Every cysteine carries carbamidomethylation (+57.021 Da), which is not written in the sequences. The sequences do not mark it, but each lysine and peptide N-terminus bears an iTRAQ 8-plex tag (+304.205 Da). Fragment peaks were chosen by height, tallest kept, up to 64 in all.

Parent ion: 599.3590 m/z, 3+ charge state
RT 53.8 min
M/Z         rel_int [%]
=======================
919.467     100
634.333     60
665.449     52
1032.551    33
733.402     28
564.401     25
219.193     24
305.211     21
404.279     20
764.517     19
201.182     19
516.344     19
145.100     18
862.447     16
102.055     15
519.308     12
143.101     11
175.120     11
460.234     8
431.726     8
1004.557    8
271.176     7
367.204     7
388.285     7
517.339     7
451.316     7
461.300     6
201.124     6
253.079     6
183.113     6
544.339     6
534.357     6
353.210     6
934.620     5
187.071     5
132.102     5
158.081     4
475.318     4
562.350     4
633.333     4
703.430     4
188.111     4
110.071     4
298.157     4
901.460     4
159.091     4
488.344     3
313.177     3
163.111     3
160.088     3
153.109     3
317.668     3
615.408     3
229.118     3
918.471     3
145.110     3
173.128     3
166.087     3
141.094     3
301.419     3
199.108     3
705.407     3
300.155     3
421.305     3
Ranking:
* VDDVEGLVTKL (0.99)
Mods: only the fixed ones; Theoretical neutral mass: 1795.0552 Da; Share of listed intensity explained: 67%; Protein match: Electron transfer flavoprotein subunit beta (C7M84_007743, A0A3R7R0B0); Protein's organism: Penaeus vannamei; Measured neutral mass: 1795.055 Da; Peptide ends: one end was not made by the enzyme
Assignments: 102.055 is Imm-E; 132.102 is y1; 173.128 is internal VT-CO; 183.113 is internal VT-H2O; 187.071 is internal EG; 201.124 is internal VT; 229.118 is internal VE; 300.155 is internal EGL; 305.211 is intact tag; 404.279 is b1; 516.344 is internal TK-H2O; 519.308 is b2; 534.357 is internal TK; 564.401 is y2; 634.333 is b3; 665.449 is y3; 705.407 is a4; 733.402 is b4; 764.517 is y4; 862.447 is b5; 901.460 is b6-H2O; 919.467 is b6; 934.620 is y6; 1004.557 is a7; 1032.551 is b7

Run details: Organism(s): Penaeus vannamei. Recorded for this sample: material: hepatopancreas; treatment: white spot syndrome virus infection; time: 12 h post infection. The protease used was trypsin. Instrument used: Q Exactive HF.